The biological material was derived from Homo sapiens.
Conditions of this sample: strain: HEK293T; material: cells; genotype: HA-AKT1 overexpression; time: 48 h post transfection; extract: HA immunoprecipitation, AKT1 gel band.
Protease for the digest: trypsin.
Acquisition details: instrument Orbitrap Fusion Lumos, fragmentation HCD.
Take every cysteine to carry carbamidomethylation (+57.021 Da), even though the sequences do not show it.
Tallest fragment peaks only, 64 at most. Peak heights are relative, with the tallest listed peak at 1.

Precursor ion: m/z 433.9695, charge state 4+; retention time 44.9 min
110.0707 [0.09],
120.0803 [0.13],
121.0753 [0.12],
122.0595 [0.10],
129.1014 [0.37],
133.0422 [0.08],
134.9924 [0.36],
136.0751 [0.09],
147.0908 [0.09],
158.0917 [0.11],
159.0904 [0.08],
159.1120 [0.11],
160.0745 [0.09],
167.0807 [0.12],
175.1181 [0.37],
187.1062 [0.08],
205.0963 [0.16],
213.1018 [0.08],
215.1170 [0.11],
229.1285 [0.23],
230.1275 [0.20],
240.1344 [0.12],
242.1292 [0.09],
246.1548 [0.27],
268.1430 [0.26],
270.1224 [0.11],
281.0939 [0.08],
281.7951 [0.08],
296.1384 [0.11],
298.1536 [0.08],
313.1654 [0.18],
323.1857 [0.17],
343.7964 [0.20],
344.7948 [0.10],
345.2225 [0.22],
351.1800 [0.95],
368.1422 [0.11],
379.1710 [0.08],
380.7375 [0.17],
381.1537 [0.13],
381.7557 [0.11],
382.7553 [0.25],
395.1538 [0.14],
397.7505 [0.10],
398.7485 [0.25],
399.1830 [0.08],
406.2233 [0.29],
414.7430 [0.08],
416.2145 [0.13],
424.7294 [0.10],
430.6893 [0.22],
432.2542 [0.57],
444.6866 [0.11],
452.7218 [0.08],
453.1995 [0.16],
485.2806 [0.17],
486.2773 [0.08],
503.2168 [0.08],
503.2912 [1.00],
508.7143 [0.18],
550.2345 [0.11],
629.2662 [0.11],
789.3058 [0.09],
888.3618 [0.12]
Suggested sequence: AKEM(ox)H(ox)CVQTIASVAR [leaning]
Neutral mass: 1731.849 Da
Fragment ions:
m/z 175.12: y1 +R
m/z 246.15: y2 +A
m/z 345.22: y3 +V
m/z 432.25: y4 +S
m/z 503.29: y5 +A
m/z 629.27: b5
m/z 395.15: b6^2 +C
m/z 888.36: b7 +V
m/z 444.69: b7^2
m/z 508.71: b8^2 +Q
m/z 158.09: y1-17
m/z 229.13: y2-17
m/z 485.28: y5-18
m/z 550.23: b9-18^2
m/z 110.07: imm H
m/z 133.04: imm C(cam)